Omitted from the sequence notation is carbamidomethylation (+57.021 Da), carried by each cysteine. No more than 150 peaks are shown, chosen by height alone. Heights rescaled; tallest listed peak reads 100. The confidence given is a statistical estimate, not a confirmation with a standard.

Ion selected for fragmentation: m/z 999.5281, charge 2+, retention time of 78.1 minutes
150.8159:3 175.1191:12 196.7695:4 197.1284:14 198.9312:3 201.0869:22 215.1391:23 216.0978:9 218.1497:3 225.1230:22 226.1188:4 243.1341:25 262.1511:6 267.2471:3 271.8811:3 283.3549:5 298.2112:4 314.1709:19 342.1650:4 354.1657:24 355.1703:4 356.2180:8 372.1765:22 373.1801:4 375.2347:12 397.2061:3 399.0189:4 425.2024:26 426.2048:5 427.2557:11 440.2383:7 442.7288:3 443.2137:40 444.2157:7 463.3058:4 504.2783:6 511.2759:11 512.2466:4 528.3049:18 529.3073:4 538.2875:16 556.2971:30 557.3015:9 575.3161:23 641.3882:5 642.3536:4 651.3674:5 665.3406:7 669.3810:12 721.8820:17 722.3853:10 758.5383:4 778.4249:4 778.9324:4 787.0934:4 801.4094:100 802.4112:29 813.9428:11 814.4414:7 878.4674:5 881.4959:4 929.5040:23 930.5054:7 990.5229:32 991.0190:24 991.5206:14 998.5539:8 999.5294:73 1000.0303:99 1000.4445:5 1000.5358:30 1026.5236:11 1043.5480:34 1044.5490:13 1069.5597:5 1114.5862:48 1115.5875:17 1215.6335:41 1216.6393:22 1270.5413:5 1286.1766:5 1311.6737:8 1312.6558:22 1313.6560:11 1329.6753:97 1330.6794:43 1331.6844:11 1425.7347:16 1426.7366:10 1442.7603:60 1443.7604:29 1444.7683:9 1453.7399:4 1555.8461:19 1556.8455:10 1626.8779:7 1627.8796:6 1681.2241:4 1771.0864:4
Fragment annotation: 175.1191 (y1), 262.1511 (y2), 375.2347 (y3), 504.2783 (y4), 575.3161 (y5), 801.4094 (y7), 929.5040 (y8), 1043.5480 (y9), 1114.5862 (y10), 1215.6335 (y11), 1329.6753 (y12), 665.3406 (y12^2), 1442.7603 (y13), 721.8820 (y13^2), 1555.8461 (y14), 778.4249 (y14^2), 1626.8779 (y15), 813.9428 (y15^2), 878.4674 (y16^2), 243.1341 (b2), 372.1765 (b3), 443.2137 (b4), 556.2971 (b5), 669.3810 (b6), 1069.5597 (b10), 1026.5236 (y9-NH3), 1311.6737 (y12-H2O), 1312.6558 (y12-NH3), 1425.7347 (y13-NH3), 225.1230 (b2-H2O), 354.1657 (b3-H2O), 425.2024 (b4-H2O), 538.2875 (b5-H2O), 651.3674 (b6-H2O), 215.1391 (a2), 528.3049 (a5), 641.3882 (a6), 990.5229 (precursor-H2O^2), 999.5294 (precursor^2), 201.0869 (internal EA), 216.0978 (internal NT), 298.2112 (internal ALL), 314.1709 (internal LEA), 427.2557 (internal LEAL), 355.1703 (b3-H2O 13C), 373.1801 (b3 13C), 426.2048 (b4-H2O 13C), 444.2157 (b4 13C), 529.3073 (a5 13C), 557.3015 (b5 13C), 722.3853 (y13^2 13C), 778.9324 (y14^2 13C), 802.4112 (y7 13C), 814.4414 (y15^2 13C), 930.5054 (y8 13C), 991.0190 (precursor-H2O^2 13C), 991.5206 (precursor-H2O^2 13C2), 1000.0303 (precursor^2 13C), 1000.5358 (precursor^2 13C2), 1044.5490 (y9 13C), 1115.5875 (y10 13C), 1216.6393 (y11 13C), 1313.6560 (y12-NH3 13C), 1330.6794 (y12 13C), 1331.6844 (y12 13C2), 1426.7366 (y13-NH3 13C), 1443.7604 (y13 13C), 1444.7683 (y13 13C2), 1556.8455 (y14 13C), 1627.8796 (y15 13C)
Best match: ELEALLNTANKPEAEISR (very strong)
Modifications: none; Cleavages seen: 15 of 17; From protein: UTP--glucose-1-phosphate uridylyltransferase (LOC127355046, A0A8C4E224)

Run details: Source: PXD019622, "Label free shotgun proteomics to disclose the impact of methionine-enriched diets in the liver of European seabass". The material is from Dicentrarchus labrax. Recorded for this sample: material: liver; time: 85 days of feeding. For digestion, trypsin was used. Instrument for these spectra: Q Exactive.